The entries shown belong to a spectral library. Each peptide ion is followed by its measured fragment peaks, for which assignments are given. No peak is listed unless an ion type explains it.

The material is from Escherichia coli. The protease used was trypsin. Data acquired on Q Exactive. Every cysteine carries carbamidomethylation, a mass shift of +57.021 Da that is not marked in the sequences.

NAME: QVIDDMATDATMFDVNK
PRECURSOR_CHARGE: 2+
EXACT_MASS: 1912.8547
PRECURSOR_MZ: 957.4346
# ProductMz	Abund	Annotation
147.113	6	y(1)
200.139	100	a(2)
210.124	22	b(2)-H2O
211.108	6	b(2)-NH3
228.134	58	b(2)
229.117	4	int ID
261.156	37	y(2)
323.206	6	b(3)-H2O
324.191	18	b(3)-NH3
341.217	18	b(3)
344.144	31	int IDD
360.224	19	y(3)
438.235	5	b(4)-H2O
475.250	23	y(4)
553.262	9	b(5)-H2O
554.247	33	b(5)-NH3
622.317	22	y(5)
753.361	15	y(6)
854.409	10	y(7)
925.447	18	y(8)
1040.461	15	y(9)
1141.522	27	y(10)
1212.557	28	y(11)
1343.589	7	y(12)
1458.626	6	y(13)
1573.644	18	y(14)
1686.730	17	y(15)
Confidence: almost certain, 99%

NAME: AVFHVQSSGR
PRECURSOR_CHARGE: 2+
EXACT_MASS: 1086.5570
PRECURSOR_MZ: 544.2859
# ProductMz	Abund	Annotation
101.072	2	imm(Q)
110.072	100	imm(H)
120.081	81	imm(F)
143.118	63	a(2)
158.093	8	y(1)-NH3
171.112	35	b(2)
175.119	11	y(1)
209.140	12	int HV-CO
237.134	16	int HV
257.140	18	int FH-CO
285.134	43	int FH
318.181	2	b(3)
319.173	3	y(3)
384.203	10	int VFH
385.700	2	y(7)(2+)
406.206	14	y(4)
427.246	12	a(4)
455.240	20	b(4)
516.255	7	y(5)-H2O
517.237	9	y(5)-NH3
526.310	3	a(5)
534.263	52	y(5)
554.305	7	b(5)
633.331	74	y(6)
770.389	35	y(7)
917.457	22	y(8)
Confidence: almost certain, 99%

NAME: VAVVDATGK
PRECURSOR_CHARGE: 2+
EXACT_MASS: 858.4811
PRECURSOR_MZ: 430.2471
# ProductMz	Abund	Annotation
72.081	100	imm(V)
74.061	3	imm(T)
84.081	22	imm(K-NH3)
101.108	1	imm(K)
129.102	45	y(1)-H2O
130.086	3	y(1)-NH3
143.118	70	a(2)
147.113	4	y(1)
171.112	26	b(2)
171.148	4	int VV-CO
199.144	2	int VV
204.135	3	y(2)
270.181	2	b(3)
305.182	8	y(3)
376.217	4	y(4)
491.246	5	y(5)
590.314	5	y(6)
689.381	5	y(7)
760.419	3	y(8)
Confidence: almost certain, 99%

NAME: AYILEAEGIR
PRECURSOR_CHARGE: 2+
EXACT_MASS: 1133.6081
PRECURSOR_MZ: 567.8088
# ProductMz	Abund	Annotation
86.097	100	imm(L/I)
136.075	25	imm(Y)
143.118	6	int GI-CO
159.076	7	int EG-CO
171.113	3	int GI
175.119	11	y(1)
187.071	12	int EG
199.180	9	int IL-CO
207.112	33	a(2)
215.139	2	int LE-CO
227.175	5	int IL
235.107	33	b(2)
243.134	3	int LE
300.155	6	int EGI
345.223	5	y(3)
348.191	7	b(3)
545.303	10	y(5)
656.338	2	y(6)-H2O
674.347	17	y(6)
787.430	23	y(7)
900.512	12	y(8)
Confidence: almost certain, 99%

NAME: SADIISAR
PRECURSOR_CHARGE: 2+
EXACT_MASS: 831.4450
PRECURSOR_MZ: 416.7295
# ProductMz	Abund	Annotation
60.045	25	a(1)
86.097	49	imm(L/I)
88.040	2	imm(D)
131.081	100	a(2)
141.066	2	b(2)-H2O
158.092	6	y(1)-NH3
159.076	52	b(2)
173.128	11	int IS-CO
175.119	15	y(1)
201.123	19	int IS
246.156	4	y(2)
274.103	34	b(3)
316.162	5	y(3)-NH3
333.187	20	y(3)
429.245	3	y(4)-NH3
446.271	37	y(4)
559.355	14	y(5)
674.384	23	y(6)
Confidence: almost certain, 99%